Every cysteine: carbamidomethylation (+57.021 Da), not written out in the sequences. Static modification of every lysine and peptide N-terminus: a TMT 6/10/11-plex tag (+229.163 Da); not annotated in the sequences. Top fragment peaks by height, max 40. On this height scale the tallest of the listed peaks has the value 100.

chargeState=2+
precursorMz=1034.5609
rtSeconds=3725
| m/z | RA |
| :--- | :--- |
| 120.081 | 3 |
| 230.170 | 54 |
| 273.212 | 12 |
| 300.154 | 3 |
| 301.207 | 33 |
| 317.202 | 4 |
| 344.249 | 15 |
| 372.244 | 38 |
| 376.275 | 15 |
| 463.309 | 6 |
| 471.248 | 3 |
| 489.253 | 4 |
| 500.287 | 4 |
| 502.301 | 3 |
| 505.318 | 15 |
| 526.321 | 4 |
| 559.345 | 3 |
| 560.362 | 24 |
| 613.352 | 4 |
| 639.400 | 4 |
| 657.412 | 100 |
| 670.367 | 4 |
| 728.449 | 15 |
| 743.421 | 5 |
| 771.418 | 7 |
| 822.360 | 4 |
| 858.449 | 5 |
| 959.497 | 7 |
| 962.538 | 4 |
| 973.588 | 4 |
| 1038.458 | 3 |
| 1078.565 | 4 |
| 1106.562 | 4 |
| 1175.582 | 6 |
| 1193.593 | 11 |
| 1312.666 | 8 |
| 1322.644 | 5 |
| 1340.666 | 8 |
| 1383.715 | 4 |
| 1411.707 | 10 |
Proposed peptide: AAPGSGTSTFSFAPPSK [very high, 99%]
Modified residues: only the fixed ones
Theoretical neutral mass: 2067.1043 Da
Intensity explained: 89%
Taxon: Mus musculus
Measured neutral mass: 2067.107 Da
Stretches of unproven order: P3-G4
Matched peaks:
376.275  y1 +K
463.309  y2 +S
560.362  y3 +P
657.412  y4 +P
728.449  y5 +A
962.538  y7 +SF
301.207  b1 +A
372.244  b2 +A
526.321  b4 +PG
613.352  b5 +S
670.367  b6 +G
771.418  b7 +T
858.449  b8 +S
959.497  b9 +T
1106.562  b10 +F
1193.593  b11 +S
1340.666  b12 +F
1411.707  b13 +A
639.400  y4-H2O
1175.582  b11-H2O
1322.644  b12-H2O
273.212  a1
344.249  a2
743.421  a7
1078.565  a10
1312.666  a12
1383.715  a13
120.081  imm(F)
230.170  cleaved tag

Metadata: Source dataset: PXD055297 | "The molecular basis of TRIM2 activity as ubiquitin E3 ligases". Species listed for the study: Homo sapiens and Mus musculus. Sample details: method: TMT isobaric labelling, high pH reversed-phase fractionation, nanoLC-MS/MS DDA; fraction: fraction 3. The digesting enzyme was trypsin. MS/MS fragmentation: HCD.